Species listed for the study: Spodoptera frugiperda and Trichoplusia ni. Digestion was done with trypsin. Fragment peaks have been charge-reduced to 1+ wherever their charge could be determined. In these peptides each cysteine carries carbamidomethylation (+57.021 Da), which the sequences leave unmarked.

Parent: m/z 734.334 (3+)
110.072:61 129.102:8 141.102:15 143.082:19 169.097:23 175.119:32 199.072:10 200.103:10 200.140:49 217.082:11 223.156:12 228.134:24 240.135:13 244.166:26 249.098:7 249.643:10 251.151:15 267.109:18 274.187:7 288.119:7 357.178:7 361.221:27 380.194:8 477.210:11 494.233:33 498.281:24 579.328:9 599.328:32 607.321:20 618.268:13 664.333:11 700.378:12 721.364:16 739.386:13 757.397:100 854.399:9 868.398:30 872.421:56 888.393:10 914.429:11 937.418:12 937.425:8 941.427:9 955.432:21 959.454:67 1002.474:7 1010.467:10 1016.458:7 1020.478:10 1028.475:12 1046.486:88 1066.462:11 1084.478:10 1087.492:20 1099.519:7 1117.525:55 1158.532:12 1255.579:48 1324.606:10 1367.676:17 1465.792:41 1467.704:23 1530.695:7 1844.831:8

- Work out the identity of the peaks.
  110.072 = imm(H), 175.119 = y1, 199.072 = internal-SE-H2O, 200.140 = a2, 217.082 = internal-SE, 223.156 = internal-HL-CO, 228.134 = b2, 249.098 = internal-EH-H2O, 249.643 = y4++, 251.151 = internal-HL, 267.109 = internal-EH, 274.187 = y2, 288.119 = internal-SEA, 357.178 = b3, 361.221 = y3, 380.194 = internal-LEH, 477.210 = b4-NH3, 494.233 = b4, 498.281 = y4, 579.328 = a5, 599.328 = y5, 607.321 = b5, 700.378 = y6, 721.364 = b7, 739.386 = y7-H2O, 757.397 = y7, 868.398 = b8, 872.421 = y8, 937.418 = b9-H2O, 955.432 = b9, 959.454 = y9, 1020.478 = b10-CH4SO, 1028.475 = y10-H2O, 1046.486 = y10, 1066.462 = b10-H2O, 1084.478 = b10, 1099.519 = y11-H2O, 1117.525 = y11, 1844.831 = y18

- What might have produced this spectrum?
  NLEHLGGM(ox)SEASSDGTTHSVR [almost certain]

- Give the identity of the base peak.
  That peak, m/z 757.397, is y7: the last 7 residues (GTTHSVR), charge 1+.